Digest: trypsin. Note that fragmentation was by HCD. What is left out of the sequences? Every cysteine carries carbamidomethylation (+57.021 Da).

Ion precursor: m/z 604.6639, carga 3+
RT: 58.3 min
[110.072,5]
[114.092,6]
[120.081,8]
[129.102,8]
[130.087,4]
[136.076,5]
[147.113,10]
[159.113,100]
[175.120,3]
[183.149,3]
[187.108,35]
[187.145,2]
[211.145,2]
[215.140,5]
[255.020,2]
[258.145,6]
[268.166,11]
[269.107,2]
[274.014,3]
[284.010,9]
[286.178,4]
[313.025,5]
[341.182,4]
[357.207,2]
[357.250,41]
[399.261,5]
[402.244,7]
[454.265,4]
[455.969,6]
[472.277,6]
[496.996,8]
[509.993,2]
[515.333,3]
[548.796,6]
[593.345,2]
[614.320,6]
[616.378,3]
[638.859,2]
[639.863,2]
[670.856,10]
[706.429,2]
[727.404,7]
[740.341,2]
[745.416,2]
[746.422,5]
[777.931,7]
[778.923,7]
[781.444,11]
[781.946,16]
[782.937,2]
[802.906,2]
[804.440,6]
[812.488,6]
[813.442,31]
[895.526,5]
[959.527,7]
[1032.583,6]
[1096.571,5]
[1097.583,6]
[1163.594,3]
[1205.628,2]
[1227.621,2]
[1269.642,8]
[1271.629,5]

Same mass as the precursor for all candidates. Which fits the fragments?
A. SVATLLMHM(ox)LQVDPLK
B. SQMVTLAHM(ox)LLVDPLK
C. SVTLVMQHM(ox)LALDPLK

A.

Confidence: confident
Fragment assignments: 147.113: y1 +K | 357.250: y3 +PL | 286.178: y5++ +VD | 812.488: y7 +LQ | 959.527: y8 +M(ox) | 1096.571: y9 +H | 548.796: y9++ | 1227.621: y10 +M | 614.320: y10++ | 727.404: y12++ +LL | 777.931: y13++ +T | 813.442: y14++ +A | 187.108: b2 +SV | 258.145: b3 +A | 472.277: b5 +TL | 670.856: b12++ | 129.102: y1-H2O | 130.087: y1-NH3 | 895.526: y8-CH4SO | 1032.583: y9-CH4SO | 781.444: y14-CH4SO++ | 804.440: y14-H2O++ | 341.182: b4-H2O | 454.265: b5-H2O | 159.113: a2 | 183.149: internal PL-CO | 187.145: internal TL-CO | 211.145: internal PL | 215.140: internal TL | 269.107: internal MH | 399.261: internal ATLL | 110.072: immonium H | 781.946: y14-CH4SO++ iso1 | 1097.583: y9 iso1